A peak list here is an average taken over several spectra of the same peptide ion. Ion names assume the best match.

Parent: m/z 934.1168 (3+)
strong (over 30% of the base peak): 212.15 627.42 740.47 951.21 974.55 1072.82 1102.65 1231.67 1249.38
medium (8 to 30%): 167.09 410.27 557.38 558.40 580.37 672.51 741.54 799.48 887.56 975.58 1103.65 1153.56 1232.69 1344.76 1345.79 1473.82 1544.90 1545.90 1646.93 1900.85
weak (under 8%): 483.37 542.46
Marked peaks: y17++ 951.21; y5+ 627.42; y8+ 974.55; y10+ 1231.67; y9+ 1102.65; y20++ 1072.82; y6+ 740.47; y24++ 1249.38; y7+ 887.56; y11+ 1344.76; y10+ M+1 1232.69; y9+ M+1 1103.65; y8+ M+1 975.58; y12+ 1473.82; y17+ 1900.85; y13+ 1544.90; y11+ M+1 1345.79; y6+ M+1 741.54; y13+ M+1 1545.90
Likeliest peptide: GFVPNAAGADPSATAELEQSFLSMHPR (0.90)
Molecular formula: C122H186N34O40S
Order not fixed by the main ion series: G1-V3, P4-A7, G8-D10, P11-T14, S23-R27

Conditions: Sample source (organism): Zea mays. Ion dissociation was performed by HCD. MS2 resolution: low (0.5 m/z tolerance).